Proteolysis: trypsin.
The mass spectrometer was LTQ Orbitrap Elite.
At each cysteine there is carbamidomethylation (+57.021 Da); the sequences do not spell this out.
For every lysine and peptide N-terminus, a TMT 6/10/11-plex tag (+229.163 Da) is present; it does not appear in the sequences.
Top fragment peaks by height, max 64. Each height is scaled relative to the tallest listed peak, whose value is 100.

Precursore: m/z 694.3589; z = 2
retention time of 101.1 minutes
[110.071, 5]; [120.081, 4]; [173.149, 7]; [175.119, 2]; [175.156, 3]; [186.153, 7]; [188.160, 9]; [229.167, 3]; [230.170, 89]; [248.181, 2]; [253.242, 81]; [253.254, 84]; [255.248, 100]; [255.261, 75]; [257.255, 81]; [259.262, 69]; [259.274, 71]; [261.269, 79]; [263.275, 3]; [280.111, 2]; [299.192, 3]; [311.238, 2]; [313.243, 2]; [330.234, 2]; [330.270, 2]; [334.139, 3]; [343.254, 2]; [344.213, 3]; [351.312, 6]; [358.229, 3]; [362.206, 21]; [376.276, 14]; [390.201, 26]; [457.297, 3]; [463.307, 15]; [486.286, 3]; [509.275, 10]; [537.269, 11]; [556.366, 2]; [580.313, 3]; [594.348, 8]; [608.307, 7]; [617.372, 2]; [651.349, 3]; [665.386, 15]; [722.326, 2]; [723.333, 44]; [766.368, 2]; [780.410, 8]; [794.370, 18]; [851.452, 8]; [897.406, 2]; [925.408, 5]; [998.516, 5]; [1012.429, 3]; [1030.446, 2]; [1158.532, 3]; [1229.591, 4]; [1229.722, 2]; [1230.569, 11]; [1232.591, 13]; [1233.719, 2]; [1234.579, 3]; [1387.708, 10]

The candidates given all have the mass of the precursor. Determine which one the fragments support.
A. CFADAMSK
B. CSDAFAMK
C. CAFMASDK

Chosen: A (CFADAMSK). The b and y ions that match come to 13 for A, 4 for B and 7 for C.

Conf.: 99%
Peak labels: {"tag ion": 230.170, "b4": 723.333, "b1": 390.201, "a1": 362.206, "b5": 794.370, "y4": 665.386, "y2": 463.307, "y1": 376.276, "b2": 537.269, "a2": 509.275, "precursor": 1387.708, "y6": 851.452, "y3": 594.348, "y5": 780.410, "b3": 608.307, "b6": 925.408, "y7": 998.516, "Imm-F": 120.081, "int. FAD": 334.139, "a3": 580.313}